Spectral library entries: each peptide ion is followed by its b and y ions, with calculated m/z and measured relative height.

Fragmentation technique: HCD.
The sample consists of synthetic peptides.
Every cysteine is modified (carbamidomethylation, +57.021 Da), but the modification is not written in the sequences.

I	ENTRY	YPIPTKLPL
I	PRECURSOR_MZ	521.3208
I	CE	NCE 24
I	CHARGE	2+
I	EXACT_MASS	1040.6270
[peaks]
mz 668.434 intens 100 [y6]
mz 374.207 intens 48 [b3]
mz 229.155 intens 41 [y2]
mz 261.123 intens 39 [b2]
mz 439.789 intens 29 [y8²⁺]
mz 813.487 intens 19 [b7]
mz 781.518 intens 17 [y7]
mz 391.263 intens 16 [y7²⁺]
mz 455.773 intens 14 [b8²⁺]
mz 132.102 intens 7 [y1]
mz 334.721 intens 7 [y6²⁺]
mz 910.540 intens 7 [b8]
mz 342.239 intens 4 [y3]
mz 700.403 intens 3 [b6]
mz 878.571 intens 3 [y8]
mz 571.381 intens 2 [y5]
mz 470.334 intens 1 [y4]
mz 471.260 intens 1 [b4]
mz 407.247 intens 1 [b7²⁺]
mz 572.308 intens 1 [b5]

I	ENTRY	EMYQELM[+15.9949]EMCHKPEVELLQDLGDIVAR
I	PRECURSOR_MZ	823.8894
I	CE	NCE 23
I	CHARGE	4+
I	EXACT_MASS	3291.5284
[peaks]
mz 630.357 intens 100 [y6]
mz 858.468 intens 40 [y8]
mz 850.706 intens 23 [b20³⁺]
mz 573.336 intens 22 [y5]
mz 743.441 intens 22 [y7]
mz 986.527 intens 19 [y9]
mz 1275.555 intens 18 [b20²⁺]
mz 345.224 intens 15 [y3]
mz 812.363 intens 14 [b19³⁺]
mz 493.767 intens 14 [y9²⁺]
mz 1097.470 intens 12 [b17²⁺]
mz 458.309 intens 11 [y4]
mz 1154.012 intens 11 [b18²⁺]
mz 769.677 intens 10 [b18³⁺]
mz 372.224 intens 10 [y7²⁺]
mz 246.156 intens 8 [y2]
mz 888.400 intens 7 [b21³⁺]
mz 175.119 intens 5 [y1]
mz 550.309 intens 5 [y10²⁺]
mz 261.090 intens 5 [b2]
mz 731.982 intens 4 [b17³⁺]
mz 1418.121 intens 3 [b23²⁺]
mz 1218.041 intens 3 [b19²⁺]
mz 1011.489 intens 3 [y25³⁺]
mz 871.434 intens 2 [y22³⁺]
mz 429.738 intens 2 [y8²⁺]
mz 552.212 intens 2 [b4]
mz 229.658 intens 2 [y4²⁺]

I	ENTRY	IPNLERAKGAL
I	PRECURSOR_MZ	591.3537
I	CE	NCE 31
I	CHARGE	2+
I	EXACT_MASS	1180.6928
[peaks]
mz 534.812 intens 100 [y10²⁺]
mz 971.563 intens 19 [y9]
mz 525.806 intens 12 [b10²⁺]
mz 1068.616 intens 10 [y10]
mz 132.102 intens 7 [y1]
mz 486.285 intens 7 [y9²⁺]
mz 857.520 intens 7 [y8]
mz 744.436 intens 6 [y7]
mz 922.547 intens 4 [b8]
mz 615.394 intens 4 [y6]
mz 461.777 intens 4 [b8²⁺]
mz 325.187 intens 3 [b3]
mz 211.144 intens 2 [b2]

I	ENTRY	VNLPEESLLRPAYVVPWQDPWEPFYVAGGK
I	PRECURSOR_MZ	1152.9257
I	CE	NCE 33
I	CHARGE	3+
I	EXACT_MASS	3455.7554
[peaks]
mz 838.446 intens 100 [y8]
mz 214.119 intens 77 [b2]
mz 1250.620 intens 75 [y11]
mz 1680.932 intens 46 [b15]
mz 332.193 intens 24 [y4]
mz 1365.647 intens 21 [y12]
mz 888.923 intens 20 [y15²⁺]
mz 967.488 intens 19 [y9]
mz 261.156 intens 17 [y3]
mz 1151.642 intens 16 [b10]
mz 1776.838 intens 15 [y15]
mz 1581.864 intens 13 [b14]
mz 327.203 intens 12 [b3]
mz 431.261 intens 11 [y5]
mz 594.325 intens 10 [y6]
mz 938.457 intens 8 [y16²⁺]
mz 625.814 intens 7 [y11²⁺]
mz 741.901 intens 7 [b13²⁺]
mz 1493.706 intens 7 [y13]
mz 1482.795 intens 7 [b13]
mz 147.113 intens 6 [y1]

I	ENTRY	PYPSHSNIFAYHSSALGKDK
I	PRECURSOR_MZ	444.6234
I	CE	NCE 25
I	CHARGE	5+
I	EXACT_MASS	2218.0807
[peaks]
mz 662.338 intens 100 [y12²⁺]
mz 588.804 intens 80 [y11²⁺]
mz 447.256 intens 64 [y4]
mz 261.123 intens 52 [b2]
mz 471.754 intens 47 [y9²⁺]
mz 403.224 intens 25 [y8²⁺]
mz 553.285 intens 24 [y10²⁺]
mz 653.662 intens 23 [y18³⁺]
mz 621.311 intens 22 [y17³⁺]
mz 441.895 intens 18 [y12³⁺]
mz 553.923 intens 18 [b15³⁺]
mz 448.717 intens 17 [b8²⁺]
mz 147.113 intens 17 [y1]
mz 653.323 intens 16 [b18³⁺]
mz 805.441 intens 16 [y8]
mz 291.637 intens 15 [b5²⁺]
mz 314.838 intens 15 [y9³⁺]
mz 592.301 intens 14 [y16³⁺]
mz 530.244 intens 13 [b14³⁺]
mz 392.175 intens 13 [b7²⁺]
mz 718.880 intens 10 [y13²⁺]
mz 560.340 intens 10 [y5]
mz 262.140 intens 10 [y2]
mz 522.251 intens 9 [b9²⁺]
mz 557.769 intens 8 [b10²⁺]
mz 718.409 intens 8 [y7]
mz 631.377 intens 6 [y6]
mz 280.674 intens 6 [y5²⁺]
mz 390.235 intens 6 [y3]
mz 224.132 intens 5 [y4²⁺]
mz 479.589 intens 5 [y13³⁺]
mz 335.153 intens 5 [b6²⁺]
mz 369.193 intens 5 [y10³⁺]
mz 546.614 intens 4 [y15³⁺]
mz 942.500 intens 4 [y9]
mz 392.872 intens 4 [y11³⁺]

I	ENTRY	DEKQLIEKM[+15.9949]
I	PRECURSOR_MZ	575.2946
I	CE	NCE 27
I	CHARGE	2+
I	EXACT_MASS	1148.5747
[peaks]
mz 517.781 intens 100 [y8²⁺]
mz 166.053 intens 83 [y1]
mz 453.260 intens 81 [y7²⁺]
mz 423.191 intens 63 [y3]
mz 777.417 intens 62 [y6]
mz 649.359 intens 60 [y5]
mz 294.148 intens 59 [y2]
mz 536.275 intens 51 [y4]
mz 727.398 intens 47 [b6]
mz 614.314 intens 42 [b5]
mz 501.230 intens 37 [b4]
mz 984.536 intens 35 [b8]
mz 856.441 intens 33 [b7]
mz 373.172 intens 18 [b3]
mz 905.512 intens 17 [y7]
mz 245.077 intens 12 [b2]

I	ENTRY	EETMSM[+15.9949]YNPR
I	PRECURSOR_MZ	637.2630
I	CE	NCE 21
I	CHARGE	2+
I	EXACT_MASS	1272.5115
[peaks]
mz 783.345 intens 100 [y6]
mz 272.172 intens 80 [y2]
mz 508.220 intens 44 [y8²⁺]
mz 1015.434 intens 38 [y8]
mz 549.278 intens 37 [y4]
mz 696.313 intens 29 [y5]
mz 386.215 intens 27 [y3]
mz 914.386 intens 27 [y7]
mz 259.092 intens 26 [b2]
mz 360.140 intens 17 [b3]
mz 457.697 intens 16 [y7²⁺]
mz 1002.354 intens 9 [b8]
mz 392.176 intens 6 [y6²⁺]
mz 491.181 intens 4 [b4]
mz 725.248 intens 3 [b6]
mz 175.119 intens 2 [y1]
mz 572.742 intens 2 [y9²⁺]
mz 888.311 intens 2 [b7]

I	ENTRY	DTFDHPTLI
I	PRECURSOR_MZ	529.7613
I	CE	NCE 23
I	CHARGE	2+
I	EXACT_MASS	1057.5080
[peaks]
mz 927.421 intens 100 [b8]
mz 132.102 intens 84 [y1]
mz 842.441 intens 58 [y7]
mz 245.186 intens 52 [y2]
mz 217.082 intens 29 [b2]
mz 464.214 intens 19 [b8²⁺]
mz 695.372 intens 10 [y6]
mz 443.286 intens 9 [y4]
mz 616.236 intens 7 [b5]
mz 407.672 intens 6 [b7²⁺]

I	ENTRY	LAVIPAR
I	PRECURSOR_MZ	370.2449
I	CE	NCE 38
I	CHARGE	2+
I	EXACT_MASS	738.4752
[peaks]
mz 175.119 intens 100 [y1]
mz 343.209 intens 90 [y3]
mz 555.361 intens 58 [y5]
mz 626.398 intens 51 [y6]
mz 185.128 intens 46 [b2]
mz 456.293 intens 30 [y4]
mz 284.197 intens 8 [b3]

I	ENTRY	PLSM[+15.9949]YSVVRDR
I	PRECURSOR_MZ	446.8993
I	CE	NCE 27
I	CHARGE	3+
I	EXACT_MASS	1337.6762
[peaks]
mz 564.777 intens 100 [y9²⁺]
mz 621.319 intens 56 [y10²⁺]
mz 211.144 intens 13 [b2]
mz 175.119 intens 9 [y1]
mz 447.743 intens 6 [y7²⁺]
mz 521.261 intens 5 [y8²⁺]
mz 298.176 intens 2 [b3]
mz 582.790 intens 2 [b10²⁺]
mz 366.212 intens 1 [y6²⁺]
mz 731.416 intens 1 [y6]
mz 322.696 intens 1 [y5²⁺]
mz 445.212 intens 1 [b4]
mz 545.315 intens 1 [y4]
mz 290.146 intens 1 [y2]
mz 695.307 intens 1 [b6]
mz 608.275 intens 1 [b5]
mz 273.161 intens 1 [y4²⁺]

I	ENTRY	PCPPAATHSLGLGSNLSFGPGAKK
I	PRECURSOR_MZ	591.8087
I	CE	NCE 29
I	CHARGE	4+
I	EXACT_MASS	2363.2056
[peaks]
mz 703.048 intens 100 [y22³⁺]
mz 258.091 intens 88 [b2]
mz 791.441 intens 52 [y8]
mz 730.851 intens 48 [b15²⁺]
mz 704.409 intens 45 [y7]
mz 557.341 intens 41 [y6]
mz 630.314 intens 18 [b13²⁺]
mz 500.319 intens 16 [y5]
mz 545.261 intens 13 [b11²⁺]
mz 147.113 intens 13 [y1]
mz 601.803 intens 12 [b12²⁺]
mz 673.830 intens 12 [b14²⁺]
mz 670.697 intens 11 [y21³⁺]
mz 396.224 intens 11 [y8²⁺]
mz 352.708 intens 10 [y7²⁺]
mz 766.925 intens 10 [y16²⁺]
mz 787.393 intens 10 [b16²⁺]
mz 756.392 intens 8 [y23³⁺]
mz 723.409 intens 7 [y15²⁺]
mz 452.766 intens 7 [y9²⁺]
mz 666.867 intens 7 [y14²⁺]
mz 904.525 intens 7 [y9]
mz 416.692 intens 6 [b8²⁺]
mz 581.814 intens 6 [y12²⁺]
mz 460.208 intens 5 [b9²⁺]
mz 516.750 intens 5 [b10²⁺]
mz 1005.542 intens 5 [y21²⁺]
mz 275.208 intens 4 [y2]
mz 250.663 intens 4 [y5²⁺]
mz 388.212 intens 3 [y12³⁺]
mz 553.304 intens 3 [y11²⁺]
mz 346.245 intens 3 [y3]

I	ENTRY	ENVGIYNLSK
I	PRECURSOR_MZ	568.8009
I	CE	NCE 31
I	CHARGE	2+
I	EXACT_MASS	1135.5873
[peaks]
mz 794.441 intens 100 [y7]
mz 624.335 intens 88 [y5]
mz 244.093 intens 66 [b2]
mz 893.509 intens 22 [y8]
mz 234.145 intens 22 [y2]
mz 461.272 intens 21 [y4]
mz 737.419 intens 20 [y6]
mz 347.229 intens 15 [y3]
mz 343.161 intens 6 [b3]
mz 147.113 intens 6 [y1]
mz 400.183 intens 4 [b4]
mz 447.258 intens 2 [y8²⁺]
mz 369.213 intens 1 [y6²⁺]
mz 1007.552 intens 1 [y9]
mz 513.267 intens 1 [b5]
mz 504.280 intens 1 [y9²⁺]
mz 676.330 intens 1 [b6]

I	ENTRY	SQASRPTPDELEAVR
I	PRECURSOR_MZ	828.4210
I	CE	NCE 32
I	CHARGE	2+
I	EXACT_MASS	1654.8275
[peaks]
mz 1126.574 intens 100 [y10]
mz 716.394 intens 77 [y6]
mz 940.448 intens 77 [b9]
mz 175.119 intens 62 [y1]
mz 530.268 intens 43 [b5]
mz 345.224 intens 42 [y3]
mz 1311.618 intens 41 [b12]
mz 216.098 intens 36 [b2]
mz 1069.491 intens 30 [b10]
mz 587.351 intens 28 [y5]
mz 928.473 intens 21 [y8]
mz 1481.723 intens 19 [b14]
mz 1382.655 intens 18 [b13]
mz 656.312 intens 17 [b12²⁺]
mz 287.135 intens 13 [b3]
mz 1182.575 intens 13 [b11]
mz 535.249 intens 11 [b10²⁺]
mz 728.369 intens 9 [b7]
mz 591.791 intens 9 [b11²⁺]
mz 720.876 intens 8 [y13²⁺]
mz 691.831 intens 7 [b13²⁺]
mz 274.187 intens 6 [y2]
mz 741.365 intens 5 [b14²⁺]
mz 1029.521 intens 5 [y9]
mz 374.167 intens 5 [b4]